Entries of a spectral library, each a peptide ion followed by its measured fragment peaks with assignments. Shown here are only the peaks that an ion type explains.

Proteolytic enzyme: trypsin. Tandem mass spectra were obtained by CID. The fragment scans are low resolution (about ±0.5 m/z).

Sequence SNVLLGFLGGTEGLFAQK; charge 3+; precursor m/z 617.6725
202.05 9 b(2)
300.99 19 b(3)
346.07 13 y(3)
414.09 15 b(4)
475.83 9 y(9)^2
493.05 28 y(4)
494.10 12 y(4) 13C
504.35 11 y(10)^2
510.09 10 b(5)-17
527.11 57 b(5)
560.85 46 y(11)^2
584.16 14 b(6)
634.14 14 y(12)^2
662.45 62 y(13)^2
663.20 100 y(6)
664.21 23 y(6) 13C
679.89 31 b(14)^2
710.40 27 y(14)-18^2
719.34 34 y(14)^2
731.22 21 b(7)
732.06 11 b(7) 13C
753.37 22 b(15)^2
776.16 31 y(15)^2
825.42 23 y(16)^2
How sure: near certain, 99%

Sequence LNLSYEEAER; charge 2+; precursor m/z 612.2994
228.09 30 b(2)
341.02 16 b(3)
356.92 15 y(3)-18
411.02 14 b(4)-17
428.11 15 b(4)
503.95 20 y(4)
603.18 100 precursor-18^2
633.11 36 y(5)
634.00 14 y(5) 13C
796.05 48 y(6)
796.97 21 y(6) 13C
883.10 63 y(7)
884.05 33 y(7) 13C
996.20 47 y(8)
997.22 27 y(8) 13C
How sure: near certain, 99%